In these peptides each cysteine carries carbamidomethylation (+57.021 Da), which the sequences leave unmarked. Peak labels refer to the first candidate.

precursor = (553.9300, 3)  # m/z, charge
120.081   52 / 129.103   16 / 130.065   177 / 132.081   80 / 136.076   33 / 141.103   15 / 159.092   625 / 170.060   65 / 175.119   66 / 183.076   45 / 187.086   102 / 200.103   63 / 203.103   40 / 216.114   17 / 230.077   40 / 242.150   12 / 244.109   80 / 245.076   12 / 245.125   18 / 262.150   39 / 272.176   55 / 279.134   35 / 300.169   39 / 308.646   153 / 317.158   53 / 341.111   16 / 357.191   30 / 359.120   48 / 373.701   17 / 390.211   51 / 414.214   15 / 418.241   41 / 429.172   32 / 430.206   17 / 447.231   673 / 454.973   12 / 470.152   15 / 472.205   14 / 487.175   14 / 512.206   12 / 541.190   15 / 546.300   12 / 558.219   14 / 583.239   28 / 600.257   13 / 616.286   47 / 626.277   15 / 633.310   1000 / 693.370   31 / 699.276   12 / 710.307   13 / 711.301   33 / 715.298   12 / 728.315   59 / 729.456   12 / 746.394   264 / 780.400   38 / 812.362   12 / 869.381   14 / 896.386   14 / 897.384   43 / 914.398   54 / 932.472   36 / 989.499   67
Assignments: 175.119 = y1 | 262.150 = y2 | 390.211 = y3 | 447.231 = y4 | 633.310 = y5 | 317.158 = y5++ | 746.394 = y6 | 373.701 = y6++ | 932.472 = y7 | 989.499 = y8 | 200.103 = b2 | 429.172 = b4 | 558.219 = b5 | 728.315 = b7 | 914.398 = b8 | 245.125 = y2-NH3 | 430.206 = y4-NH3 | 616.286 = y5-NH3 | 308.646 = y5-NH3++ | 183.076 = b2-NH3 | 541.190 = b5-NH3 | 710.307 = b7-H2O | 711.301 = b7-NH3 | 896.386 = b8-H2O | 216.114 = internal GW-CO | 230.077 = internal ND | 244.109 = internal GW | 245.076 = internal DQ(+0.98) | 272.176 = internal WL-CO | 300.169 = internal WL | 357.191 = internal LGW | 359.120 = internal NDQ(+0.98) | 472.205 = internal NDQ(+0.98)L | 487.175 = internal QNDQ(+0.98) | 159.092 = W immonium
Candidate peptides:
- AQNDQ(+0.98)LGWLWGQSR: 0.80
- AQN(+0.98)DQLGWLWGQSR: 0.10
Protein: Hyaluronidase-1 (HYAL1, Q12794); Taxon: Homo sapiens; Observed mass: 1658.768 Da

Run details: Material from Homo sapiens was analysed. Digestion of the proteins employed trypsin. Fragmented by HCD.